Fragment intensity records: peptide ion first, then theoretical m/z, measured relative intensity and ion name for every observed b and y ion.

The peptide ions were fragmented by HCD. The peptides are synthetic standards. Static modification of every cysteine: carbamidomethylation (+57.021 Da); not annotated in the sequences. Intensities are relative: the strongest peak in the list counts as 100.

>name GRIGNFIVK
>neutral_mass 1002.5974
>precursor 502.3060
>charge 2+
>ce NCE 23
- 147.113 = 50% y(1)
- 214.130 = 4% b(2)
- 246.181 = 47% y(2)
- 323.177 = 6% b(6)^2
- 379.719 = 17% b(7)^2
- 429.253 = 4% b(8)^2
- 498.278 = 4% b(5)
- 506.334 = 3% y(4)
- 645.347 = 48% b(6)
- 677.398 = 5% y(6)
- 758.431 = 100% b(7)
- 790.482 = 11% y(7)
- 857.499 = 81% b(8)

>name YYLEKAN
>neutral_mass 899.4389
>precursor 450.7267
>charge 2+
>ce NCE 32
- 133.061 = 9% y(1)
- 204.098 = 7% y(2)
- 327.134 = 28% b(2)
- 332.193 = 78% y(3)
- 369.195 = 5% y(6)^2
- 461.235 = 52% y(4)
- 574.320 = 100% y(5)
- 737.383 = 30% y(6)

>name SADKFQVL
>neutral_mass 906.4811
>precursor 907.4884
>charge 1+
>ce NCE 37
- 132.102 = 10% y(1)
- 159.076 = 38% b(2)
- 231.170 = 2% y(2)
- 274.103 = 32% b(3)
- 402.198 = 24% b(4)
- 549.267 = 100% b(5)
- 677.325 = 20% b(6)
- 776.394 = 8% b(7)